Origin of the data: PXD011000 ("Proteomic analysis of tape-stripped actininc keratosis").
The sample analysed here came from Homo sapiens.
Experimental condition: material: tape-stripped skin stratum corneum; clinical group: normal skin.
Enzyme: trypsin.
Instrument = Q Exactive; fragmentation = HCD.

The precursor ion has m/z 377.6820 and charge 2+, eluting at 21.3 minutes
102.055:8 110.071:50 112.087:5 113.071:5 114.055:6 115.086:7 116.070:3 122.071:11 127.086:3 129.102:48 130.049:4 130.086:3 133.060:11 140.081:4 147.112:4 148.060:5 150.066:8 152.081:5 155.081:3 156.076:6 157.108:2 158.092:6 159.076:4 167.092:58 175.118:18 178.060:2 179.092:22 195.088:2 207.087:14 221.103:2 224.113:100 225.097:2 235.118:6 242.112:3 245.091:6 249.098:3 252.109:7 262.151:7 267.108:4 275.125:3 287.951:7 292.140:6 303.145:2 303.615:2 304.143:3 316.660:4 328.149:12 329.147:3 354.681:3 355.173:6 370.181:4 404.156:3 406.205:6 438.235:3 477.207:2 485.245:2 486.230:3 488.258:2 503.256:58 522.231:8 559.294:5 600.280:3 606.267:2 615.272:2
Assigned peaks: {"y1": 175.118, "y2": 262.151, "y4": 406.205, "y5": 503.256, "b2": 252.109, "y1-H2O": 157.108, "y1-NH3": 158.092, "y5-H2O": 485.245, "y5-NH3": 486.230, "a2": 224.113, "internal-PG-CO": 127.086, "internal-PG": 155.081, "internal-HP": 235.118, "internal-PGS": 242.112, "internal-HPG": 292.140, "internal-PGSS": 329.147, "imm. H": 110.071, "imm. R-NH3": 112.087}
Best candidate: [Carbamidomethyl]-GHPGSSR
Probability: 20%
Runners-up: GH[Carbamidomethyl]PGSSR (15%)
Localization is not certain.